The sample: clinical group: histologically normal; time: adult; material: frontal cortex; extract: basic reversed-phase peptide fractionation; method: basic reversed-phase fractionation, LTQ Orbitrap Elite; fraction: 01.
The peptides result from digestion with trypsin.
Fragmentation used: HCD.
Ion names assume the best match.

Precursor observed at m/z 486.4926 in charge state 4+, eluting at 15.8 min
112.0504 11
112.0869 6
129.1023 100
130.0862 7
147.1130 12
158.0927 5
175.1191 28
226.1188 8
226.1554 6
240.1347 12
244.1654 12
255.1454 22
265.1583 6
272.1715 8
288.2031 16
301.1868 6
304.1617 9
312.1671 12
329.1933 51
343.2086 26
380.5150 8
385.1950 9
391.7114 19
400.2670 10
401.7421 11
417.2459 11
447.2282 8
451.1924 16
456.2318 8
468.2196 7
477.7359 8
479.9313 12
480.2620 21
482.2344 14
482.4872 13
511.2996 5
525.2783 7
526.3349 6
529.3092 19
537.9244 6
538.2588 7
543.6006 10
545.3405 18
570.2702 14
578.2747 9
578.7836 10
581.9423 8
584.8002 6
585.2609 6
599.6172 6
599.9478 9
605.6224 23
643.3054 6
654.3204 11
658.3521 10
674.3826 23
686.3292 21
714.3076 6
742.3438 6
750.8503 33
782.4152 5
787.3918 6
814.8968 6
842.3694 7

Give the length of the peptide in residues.
Its length is 16 residues.

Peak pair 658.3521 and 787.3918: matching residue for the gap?
The two peaks differ by 129.0397; this matches glutamate (E), residue mass 129.0426.

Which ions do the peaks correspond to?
{"y1 +K": 147.1130, "y2 +P": 244.1654, "y3 +R": 400.2670, "y4 +E": 529.3092, "y4^2": 265.1583, "y5 +E": 658.3521, "y6 +E": 787.3918, "y11^2": 686.3292, "y12^2 +E": 750.8503, "y13^2 +K": 814.8968, "y13^3": 543.6006, "y14^3 +D": 581.9423, "y15^3 +A": 605.6224, "b10^2": 578.7836, "b11^2 +E": 643.3054, "b15^3": 599.6172, "y1-H2O": 129.1023, "y1-NH3": 130.0862, "y2-H2O": 226.1554, "y4-H2O": 511.2996, "y6-H2O^2": 385.1950, "y12-NH3^2": 742.3438, "b10-NH3^2": 570.2702, "precursor-NH3^4": 482.2344, "immonium R-NH3": 112.0869, "precursor-NH3^4 iso1": 482.4872, "b15^3 iso1": 599.9478}

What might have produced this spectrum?
KADKESRPEN(deam)EEERPK, 99%